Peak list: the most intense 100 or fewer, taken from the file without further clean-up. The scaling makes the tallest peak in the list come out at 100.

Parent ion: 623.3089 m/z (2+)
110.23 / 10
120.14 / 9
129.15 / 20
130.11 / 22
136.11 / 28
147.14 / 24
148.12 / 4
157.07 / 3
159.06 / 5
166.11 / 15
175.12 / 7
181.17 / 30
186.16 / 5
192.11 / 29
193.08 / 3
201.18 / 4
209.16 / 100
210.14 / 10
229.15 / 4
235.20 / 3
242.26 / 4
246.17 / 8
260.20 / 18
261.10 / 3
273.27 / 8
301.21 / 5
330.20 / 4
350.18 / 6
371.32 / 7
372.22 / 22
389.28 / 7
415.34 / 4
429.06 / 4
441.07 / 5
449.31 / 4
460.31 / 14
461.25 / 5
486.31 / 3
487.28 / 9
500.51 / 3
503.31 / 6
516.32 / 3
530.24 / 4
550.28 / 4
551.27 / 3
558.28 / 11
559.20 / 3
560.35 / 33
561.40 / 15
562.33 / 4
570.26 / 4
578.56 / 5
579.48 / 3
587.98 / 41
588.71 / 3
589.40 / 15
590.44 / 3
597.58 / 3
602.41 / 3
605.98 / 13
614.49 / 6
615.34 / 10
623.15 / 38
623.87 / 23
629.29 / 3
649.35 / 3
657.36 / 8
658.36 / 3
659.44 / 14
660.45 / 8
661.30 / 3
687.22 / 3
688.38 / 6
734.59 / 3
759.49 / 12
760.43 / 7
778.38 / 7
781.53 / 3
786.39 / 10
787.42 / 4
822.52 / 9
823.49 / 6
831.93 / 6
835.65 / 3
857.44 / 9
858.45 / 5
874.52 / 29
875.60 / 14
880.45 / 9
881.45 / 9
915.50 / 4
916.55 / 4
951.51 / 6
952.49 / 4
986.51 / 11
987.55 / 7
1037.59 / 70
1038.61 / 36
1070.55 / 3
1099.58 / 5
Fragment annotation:
- 110.23: Imm-H
- 129.15: y1-H2O
- 130.11: y1-NH3
- 136.11: Imm-Y
- 147.14: y1
- 181.17: a2
- 192.11: b2-NH3
- 209.16: b2
- 242.26: y2-H2O
- 260.20: y2
- 372.22: b3
- 389.28: y3
- 460.31: y4
- 461.25: y4 iso1
- 487.28: b4
- 530.24: a5
- 558.28: b5
- 559.20: b5 iso1
- 587.98: y10++
- 589.40: y5
- 590.44: y5 iso1
- 657.36: b6
- 658.36: b6 iso1
- 688.38: y6
- 759.49: y7
- 760.43: y7 iso1
- 786.39: b7
- 787.42: b7 iso1
- 857.44: b8
- 858.45: b8 iso1
- 874.52: y8
- 875.60: y8 iso1
- 986.51: b9
- 987.55: b9 iso1
- 1037.59: y9
- 1038.61: y9 iso1
- 1099.58: b10
Candidate: AHYDAVEAELK
Probability: 99%
Close rivals: -
Elemental formula: C55H84N14O19
Monoisotopic mass: 1244.6037 Da
Intensity explained: 60%
Bond coverage: 10 of 10
Neutral mass: 1244.603 Da
Order not fixed by the main ion series: none

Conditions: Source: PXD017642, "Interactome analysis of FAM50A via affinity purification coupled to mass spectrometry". Origin (species): Homo sapiens. The sample: strain: HEK-293T/17; material: cells, whole-cell extract; extract: streptavidin affinity purification, on-bead tryptic digest. Digest: trypsin. Spectra from Orbitrap Fusion, fragmentation method HCD. Fragment tolerance: 0.5 m/z.